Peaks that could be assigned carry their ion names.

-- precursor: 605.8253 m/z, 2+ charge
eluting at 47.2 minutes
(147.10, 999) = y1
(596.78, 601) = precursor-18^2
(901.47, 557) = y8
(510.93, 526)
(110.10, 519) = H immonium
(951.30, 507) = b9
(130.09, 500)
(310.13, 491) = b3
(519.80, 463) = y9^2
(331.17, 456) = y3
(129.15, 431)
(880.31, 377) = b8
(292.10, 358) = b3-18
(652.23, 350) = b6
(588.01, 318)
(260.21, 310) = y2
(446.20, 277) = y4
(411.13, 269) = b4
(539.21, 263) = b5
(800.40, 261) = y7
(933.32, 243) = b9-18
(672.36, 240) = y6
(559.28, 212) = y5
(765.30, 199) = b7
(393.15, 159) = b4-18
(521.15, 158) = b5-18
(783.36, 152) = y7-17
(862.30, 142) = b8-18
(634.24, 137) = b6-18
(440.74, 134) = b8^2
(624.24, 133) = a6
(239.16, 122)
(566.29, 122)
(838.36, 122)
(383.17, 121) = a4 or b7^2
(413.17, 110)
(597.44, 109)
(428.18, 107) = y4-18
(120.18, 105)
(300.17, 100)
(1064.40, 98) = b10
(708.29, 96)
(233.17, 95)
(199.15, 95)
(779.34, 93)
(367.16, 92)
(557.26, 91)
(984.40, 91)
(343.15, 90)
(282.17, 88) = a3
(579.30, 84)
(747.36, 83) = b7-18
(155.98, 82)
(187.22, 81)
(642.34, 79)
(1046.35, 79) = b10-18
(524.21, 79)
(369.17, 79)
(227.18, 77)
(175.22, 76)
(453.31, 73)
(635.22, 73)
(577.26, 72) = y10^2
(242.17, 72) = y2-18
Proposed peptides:
1) GDHTQLIDAIK	very strong, 99%
Elemental formula: C52H87N15O18
Error: +0.6 ppm
Cleavages seen: 10 of 10

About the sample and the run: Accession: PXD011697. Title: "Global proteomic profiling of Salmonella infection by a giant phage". The biological source of the sample is Salmonella phage SPN3US. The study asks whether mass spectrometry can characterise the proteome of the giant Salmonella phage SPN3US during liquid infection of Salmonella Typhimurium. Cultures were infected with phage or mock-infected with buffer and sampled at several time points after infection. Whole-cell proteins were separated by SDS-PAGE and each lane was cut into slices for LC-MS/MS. Sample details: material: cells; medium: M9CA medium with glucose. Proteins were cut into peptides with trypsin. Spectrometer: Orbitrap Fusion Lumos. MS2 resolution: low (0.5 m/z tolerance).